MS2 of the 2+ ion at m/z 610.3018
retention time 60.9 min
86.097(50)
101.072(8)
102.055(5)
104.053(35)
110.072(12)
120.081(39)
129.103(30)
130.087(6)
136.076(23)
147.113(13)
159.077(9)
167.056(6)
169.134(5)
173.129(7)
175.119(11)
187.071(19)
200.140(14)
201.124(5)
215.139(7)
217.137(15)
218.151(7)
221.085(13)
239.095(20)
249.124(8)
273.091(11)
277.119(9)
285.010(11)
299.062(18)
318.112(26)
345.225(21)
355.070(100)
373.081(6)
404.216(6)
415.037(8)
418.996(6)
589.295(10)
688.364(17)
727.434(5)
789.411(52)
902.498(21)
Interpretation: DAMITVEDGIR (99%)
Mods: none | Calculated mass: 1218.5914 Da | Species: Mus musculus | Observed mass: 1218.589 Da
Peak identities: y1 +R at 175.119; y3 +GI at 345.225; y5 +ED at 589.295; y6 +V at 688.364; y7 +T at 789.411; y8 +I at 902.498; b2 +DA at 187.071; b3 +M at 318.112; a2 at 159.077; L/I immonium at 86.097; E immonium at 102.055; M immonium at 104.053

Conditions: Species of origin: Mus musculus. Sample details: strain: NRAS-mutated mouse melanoma cells; material: cultured melanoma cells; medium: HAM F-12 with 10% fetal bovine serum; extract: anti-ARAF immunoprecipitation, on-bead tryptic digest. Cleaved with trypsin. Fragment spectra were generated by HCD and measured on Q Exactive HF-X.